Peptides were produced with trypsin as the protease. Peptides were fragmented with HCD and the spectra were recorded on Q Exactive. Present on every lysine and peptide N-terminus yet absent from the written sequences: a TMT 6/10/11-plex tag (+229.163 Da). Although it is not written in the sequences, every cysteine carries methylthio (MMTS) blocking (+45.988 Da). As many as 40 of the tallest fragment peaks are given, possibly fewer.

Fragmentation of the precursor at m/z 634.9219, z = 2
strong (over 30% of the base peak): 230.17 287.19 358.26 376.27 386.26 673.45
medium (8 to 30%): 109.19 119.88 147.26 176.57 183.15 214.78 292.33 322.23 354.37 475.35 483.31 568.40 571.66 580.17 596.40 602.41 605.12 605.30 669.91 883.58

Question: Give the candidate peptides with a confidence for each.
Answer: GVPIPTVK (prob. 99%)

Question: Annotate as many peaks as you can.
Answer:
376.27: y1+
475.35: y2+
673.45: y4+
883.58: y6+
287.19: b1+
386.26: b2+
483.31: b3+
596.40: b4+
358.26: a2+
568.40: a4+
230.17: cleaved tag

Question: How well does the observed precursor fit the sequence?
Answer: Expected m/z 634.9208; deviation +1.8 ppm.

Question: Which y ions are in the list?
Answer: y1, y2, y4 and y6.

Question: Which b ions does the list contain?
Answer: b1, b2, b3 and b4.

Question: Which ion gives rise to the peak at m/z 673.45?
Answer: The peak at m/z 673.45 belongs to y4+, i.e. the last 4 residues (PTVK), charge 1+.